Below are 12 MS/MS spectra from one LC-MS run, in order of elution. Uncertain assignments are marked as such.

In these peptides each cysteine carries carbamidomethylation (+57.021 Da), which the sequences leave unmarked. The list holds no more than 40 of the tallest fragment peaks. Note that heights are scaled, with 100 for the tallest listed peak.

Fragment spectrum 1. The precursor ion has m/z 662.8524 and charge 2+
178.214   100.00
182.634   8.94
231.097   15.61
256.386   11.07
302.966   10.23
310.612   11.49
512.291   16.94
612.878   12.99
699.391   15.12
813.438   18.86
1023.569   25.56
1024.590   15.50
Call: TEAPLNPK[GG]ANR, high, 90%
Peak annotations:
1023.569: y8
813.438: y6
512.291: y8++
231.097: b2
699.391: y5

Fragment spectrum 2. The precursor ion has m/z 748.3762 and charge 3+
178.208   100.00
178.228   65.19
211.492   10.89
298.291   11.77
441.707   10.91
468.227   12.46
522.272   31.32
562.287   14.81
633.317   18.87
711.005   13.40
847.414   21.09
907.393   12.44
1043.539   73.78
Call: SPSN[Deamidated]GVGSLASK[GG]PVDVASDNVK, low, 60%; or something else, low, 40%
Peak annotations:
1043.539: y10
522.272: y10++
847.414: y8
633.317: y6
562.287: y5

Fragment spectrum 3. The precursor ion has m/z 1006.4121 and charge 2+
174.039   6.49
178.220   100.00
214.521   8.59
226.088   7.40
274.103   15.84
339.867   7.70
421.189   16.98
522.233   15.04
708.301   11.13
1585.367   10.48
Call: SDAYYCTGDVTAWTK[GG]C, high, 90%
Peak annotations:
421.189: y2
274.103: b3
522.233: y3
708.301: y4

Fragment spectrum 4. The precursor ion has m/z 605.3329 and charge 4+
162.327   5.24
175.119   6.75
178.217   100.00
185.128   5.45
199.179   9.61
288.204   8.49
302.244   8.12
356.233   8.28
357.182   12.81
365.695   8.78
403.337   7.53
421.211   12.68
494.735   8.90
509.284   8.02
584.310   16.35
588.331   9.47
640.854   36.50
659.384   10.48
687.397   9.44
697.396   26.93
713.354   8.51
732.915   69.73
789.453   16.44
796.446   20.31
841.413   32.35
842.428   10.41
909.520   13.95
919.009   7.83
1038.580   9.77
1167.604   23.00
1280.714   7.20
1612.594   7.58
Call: K[GG]LDAGNQLALIEELHK[GG]EIR, high, 85%; or something else, very low, 15%
Peak annotations:
732.915: y11++
640.854: y9++
841.413: b7
697.396: y10++
1167.604: y8
796.446: y5
789.453: y12++
584.310: y8++
909.520: y6
357.182: b6++
421.211: b7++
659.384: y4
1038.580: y7
713.354: b6
288.204: y2
356.233: b2
1280.714: y9
175.119: y1
185.128: int LA

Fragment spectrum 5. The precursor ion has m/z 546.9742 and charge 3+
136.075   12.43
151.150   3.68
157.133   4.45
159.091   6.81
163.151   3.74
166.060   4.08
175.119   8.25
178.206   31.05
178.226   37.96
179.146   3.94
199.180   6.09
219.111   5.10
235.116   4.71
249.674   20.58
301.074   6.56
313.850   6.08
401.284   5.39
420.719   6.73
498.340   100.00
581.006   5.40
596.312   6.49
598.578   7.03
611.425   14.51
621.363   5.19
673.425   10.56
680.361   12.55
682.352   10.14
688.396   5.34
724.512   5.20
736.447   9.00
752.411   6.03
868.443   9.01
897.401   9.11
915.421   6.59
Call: ELK[GG]EN[Deamidated]GELLPILR, moderate, 75%; or something else, very low, 25%
Peak annotations:
498.340: y4
249.674: y4++
611.425: y5
897.401: b7-H2O
175.119: y1
401.284: y3
724.512: y6

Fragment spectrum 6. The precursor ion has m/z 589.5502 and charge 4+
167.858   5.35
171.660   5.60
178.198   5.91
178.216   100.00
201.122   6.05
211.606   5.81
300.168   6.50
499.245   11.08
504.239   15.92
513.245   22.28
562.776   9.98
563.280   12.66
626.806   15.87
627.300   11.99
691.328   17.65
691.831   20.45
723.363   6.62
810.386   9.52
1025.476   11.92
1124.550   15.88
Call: ATHYHLSSQVQEMAGK[GG]IDLL, moderate, 80%; or something else, very low, 20%
Peak annotations:
513.245: b9++
691.831: b12++ isotope
691.328: b12++
504.239: b9-H2O++
1124.550: b10
626.806: b11++
563.280: b10++ isotope
1025.476: b9
562.776: b10++
810.386: b7
723.363: b6

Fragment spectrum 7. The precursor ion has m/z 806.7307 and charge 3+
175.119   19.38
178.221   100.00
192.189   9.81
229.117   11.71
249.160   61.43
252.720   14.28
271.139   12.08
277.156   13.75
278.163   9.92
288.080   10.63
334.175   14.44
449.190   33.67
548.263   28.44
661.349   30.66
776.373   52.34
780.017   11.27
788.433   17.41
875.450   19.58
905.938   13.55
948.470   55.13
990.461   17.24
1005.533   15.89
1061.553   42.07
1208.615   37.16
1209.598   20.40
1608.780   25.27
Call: YIGFETVN[Deamidated]GDIFICTQK[GG]AAR, high, 90%
Peak annotations:
249.160: a2
948.470: y7
1061.553: y8
1208.615: y9
661.349: y10++
1608.780: y13
175.119: y1
788.433: y6
334.175: b3
277.156: b2
229.117: int DI
288.080: int N[Deamidated]GD

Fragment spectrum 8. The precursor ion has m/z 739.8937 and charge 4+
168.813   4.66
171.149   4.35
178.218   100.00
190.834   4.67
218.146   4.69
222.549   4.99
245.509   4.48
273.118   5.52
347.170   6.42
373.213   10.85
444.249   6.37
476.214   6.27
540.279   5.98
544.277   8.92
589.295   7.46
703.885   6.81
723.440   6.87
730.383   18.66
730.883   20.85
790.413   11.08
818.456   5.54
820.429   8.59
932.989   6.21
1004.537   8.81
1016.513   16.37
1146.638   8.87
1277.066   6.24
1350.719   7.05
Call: VVGFHVLGPNAGEVTQGFAAALK[GG]CGLTK as its M+1 isotope, low, 55%; or something else, low, 45%
Peak annotations:
730.883: b15-NH3++
730.383: b15-H2O++
1016.513: y19-H2O++
790.413: y14++
1146.638: y10
1004.537: y8
820.429: y6
1350.719: y12
347.170: int GFAA
932.989: y17++
171.149: a2

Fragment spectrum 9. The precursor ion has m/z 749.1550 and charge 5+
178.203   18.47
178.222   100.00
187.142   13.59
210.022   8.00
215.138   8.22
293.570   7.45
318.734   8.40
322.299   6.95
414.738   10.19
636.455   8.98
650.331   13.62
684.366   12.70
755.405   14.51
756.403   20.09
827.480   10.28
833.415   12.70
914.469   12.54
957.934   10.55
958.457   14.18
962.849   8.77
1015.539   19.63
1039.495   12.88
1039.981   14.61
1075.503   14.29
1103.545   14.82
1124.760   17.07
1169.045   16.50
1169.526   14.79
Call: RMWPLAFGSGMGLGMAYSNCQHDFQAPYLLHGK as its M+1 isotope, low, 55%; or something else, low, 45%
Peak annotations:
756.403: b6 isotope
1169.045: y20++
1103.545: b10
755.405: b6
1039.495: y17++
684.366: b5
957.934: y16++
827.480: y7

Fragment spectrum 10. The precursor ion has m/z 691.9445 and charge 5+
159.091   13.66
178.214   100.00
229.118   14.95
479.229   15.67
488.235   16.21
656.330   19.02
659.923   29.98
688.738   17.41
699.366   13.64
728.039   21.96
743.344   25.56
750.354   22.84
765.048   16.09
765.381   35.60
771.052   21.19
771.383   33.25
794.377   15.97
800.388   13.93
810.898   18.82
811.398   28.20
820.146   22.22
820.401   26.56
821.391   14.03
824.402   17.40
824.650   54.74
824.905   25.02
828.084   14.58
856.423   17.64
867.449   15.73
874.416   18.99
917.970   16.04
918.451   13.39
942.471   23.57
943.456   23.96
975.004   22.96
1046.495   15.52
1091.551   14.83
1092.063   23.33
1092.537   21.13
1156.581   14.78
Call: NK[GG]MN[Deamidated]GTLTAVESFLTIHSGPEGLSIHDGTWK, moderate, 70%; or N[Deamidated]K[GG]MNGTLTAVESFLTIHSGPEGLSIHDGTWK, very low, 15%; or something else, very low, 15%
Peak annotations under the best match:
771.383: y21+++ isotope
811.398: b14++
743.344: y6
943.456: y8
728.039: y20+++
771.052: y21+++
874.416: b7
810.898: y15++
856.423: y7
488.235: b3
917.970: y17++
867.449: y16++
479.229: b8-H2O++
1046.495: b9
1091.551: y20++
159.091: W immonium
918.451: b16++

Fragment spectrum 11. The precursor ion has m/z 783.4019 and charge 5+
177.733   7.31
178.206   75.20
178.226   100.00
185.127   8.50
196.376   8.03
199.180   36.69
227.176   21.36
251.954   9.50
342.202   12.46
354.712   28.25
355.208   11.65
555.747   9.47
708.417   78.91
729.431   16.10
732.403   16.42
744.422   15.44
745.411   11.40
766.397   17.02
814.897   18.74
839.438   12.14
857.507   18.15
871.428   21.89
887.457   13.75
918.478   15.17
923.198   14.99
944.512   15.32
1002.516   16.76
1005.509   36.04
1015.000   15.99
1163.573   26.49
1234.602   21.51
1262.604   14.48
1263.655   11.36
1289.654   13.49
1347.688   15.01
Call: LLDVLSGHEGPISGLCFNPMK[GG]SVLASASWDK[GG]TVR, very low, 30%; or something else, moderate, 70%
Peak annotations:
199.180: a2
1005.509: y7
1163.573: y9
1234.602: y10
227.176: b2
1002.516: y16++
732.403: y5
918.478: y6
1347.688: y11
342.202: b3

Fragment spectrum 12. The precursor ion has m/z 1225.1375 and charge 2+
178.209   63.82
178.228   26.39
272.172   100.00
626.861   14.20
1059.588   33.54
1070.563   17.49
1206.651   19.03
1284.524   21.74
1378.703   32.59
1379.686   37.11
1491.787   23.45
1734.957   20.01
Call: YIQFYK[GG]LGDFPYVSILDPR as its M+1 isotope, high, 90%
Peak annotations:
272.172: y2
1059.588: y9
1378.703: y12
1491.787: y13
1206.651: y10
1070.563: b7

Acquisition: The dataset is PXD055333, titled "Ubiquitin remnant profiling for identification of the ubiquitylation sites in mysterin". The sample material stems from Homo sapiens. The sample: strain: HEK293T; material: cells; genotype: mysterin RING finger mutant (H4014N) overexpression; extract: K-ε-GG ubiquitin remnant peptide enrichment. The sample was digested using trypsin. Fragmentation: HCD; instrument: Orbitrap Fusion Lumos.